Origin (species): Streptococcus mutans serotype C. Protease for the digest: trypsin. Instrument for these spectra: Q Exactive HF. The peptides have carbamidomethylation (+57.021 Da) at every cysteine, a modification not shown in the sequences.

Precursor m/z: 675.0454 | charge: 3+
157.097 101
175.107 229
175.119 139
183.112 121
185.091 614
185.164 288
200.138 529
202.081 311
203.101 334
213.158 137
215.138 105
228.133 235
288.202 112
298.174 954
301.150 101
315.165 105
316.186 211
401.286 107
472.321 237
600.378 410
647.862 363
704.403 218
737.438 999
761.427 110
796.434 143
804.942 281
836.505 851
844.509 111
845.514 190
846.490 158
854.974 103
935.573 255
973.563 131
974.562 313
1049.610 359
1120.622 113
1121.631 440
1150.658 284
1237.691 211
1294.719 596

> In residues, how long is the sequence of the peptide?
The peptide is 19 residues long.

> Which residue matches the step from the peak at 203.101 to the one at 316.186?
The gap amounts to 113.085; the matching residue is leucine or isoleucine (L/I) at residue mass 113.084.

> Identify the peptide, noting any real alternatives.
TTLVSNLGSTNVVHQALIR - 99%

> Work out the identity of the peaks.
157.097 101 n/a
175.107 229 a2
175.119 139 y1
183.112 121 n/a
185.091 614 b2-H2O
185.164 288 internal LV-CO
200.138 529 internal NL-CO
202.081 311 internal SN
203.101 334 b2
213.158 137 internal LV
215.138 105 internal TL
228.133 235 internal NL
288.202 112 y2
298.174 954 b3-H2O
301.150 101 internal VSN
315.165 105 internal SNL
316.186 211 b3
401.286 107 y3
472.321 237 y4
600.378 410 y5
647.862 363 y12^2+
704.403 218 y13^2+
737.438 999 y6
761.427 110 y14^2+
796.434 143 y15-NH3^2+
804.942 281 y15^2+
836.505 851 y7
844.509 111 n/a
845.514 190 n/a
846.490 158 n/a
854.974 103 n/a
935.573 255 y8
973.563 131 n/a
974.562 313 n/a
1049.610 359 y9
1120.622 113 n/a
1121.631 440 n/a
1150.658 284 y10
1237.691 211 y11
1294.719 596 y12